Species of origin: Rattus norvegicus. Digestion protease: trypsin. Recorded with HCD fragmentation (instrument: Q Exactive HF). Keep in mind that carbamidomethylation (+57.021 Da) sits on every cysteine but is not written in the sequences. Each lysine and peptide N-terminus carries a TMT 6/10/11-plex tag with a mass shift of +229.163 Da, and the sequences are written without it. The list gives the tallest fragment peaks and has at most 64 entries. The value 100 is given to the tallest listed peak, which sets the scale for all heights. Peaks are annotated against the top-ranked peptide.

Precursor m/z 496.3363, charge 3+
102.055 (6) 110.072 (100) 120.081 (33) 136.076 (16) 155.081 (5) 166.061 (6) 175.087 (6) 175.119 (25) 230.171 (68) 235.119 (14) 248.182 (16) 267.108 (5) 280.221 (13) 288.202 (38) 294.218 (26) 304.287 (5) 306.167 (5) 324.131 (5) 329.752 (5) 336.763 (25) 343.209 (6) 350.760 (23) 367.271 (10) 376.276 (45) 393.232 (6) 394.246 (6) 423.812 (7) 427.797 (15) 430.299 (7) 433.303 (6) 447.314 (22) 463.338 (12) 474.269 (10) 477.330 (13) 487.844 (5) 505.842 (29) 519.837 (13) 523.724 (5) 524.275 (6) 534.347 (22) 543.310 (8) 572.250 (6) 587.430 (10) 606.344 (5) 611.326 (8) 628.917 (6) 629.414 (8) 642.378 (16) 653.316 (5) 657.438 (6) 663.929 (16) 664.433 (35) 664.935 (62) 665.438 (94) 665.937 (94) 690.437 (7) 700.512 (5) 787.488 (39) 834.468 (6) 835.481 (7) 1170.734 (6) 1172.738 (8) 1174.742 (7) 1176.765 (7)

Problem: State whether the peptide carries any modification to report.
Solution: Nope.

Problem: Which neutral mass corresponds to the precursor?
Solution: Take the m/z, subtract 1.00728, multiply what remains by 3, and you get 1485.987 Da.

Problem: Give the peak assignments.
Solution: y1 +K (376.28), y2 +T (477.33), y3 +G (534.35), y5 +GV (690.44), y6 +P (787.49), y6++ (394.25), b1 +K (587.43), b1++ (294.22), b2 +L (700.51), b2++ (350.76), b4++ +PG (427.80), b6++ +VG (505.84), intact tag (230.17)

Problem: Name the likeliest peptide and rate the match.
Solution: KLPGVGTK
Reliability: 0.99

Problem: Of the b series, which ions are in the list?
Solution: b1, b2, b4 and b6.

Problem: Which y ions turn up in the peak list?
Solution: y1, y2, y3, y5 and y6.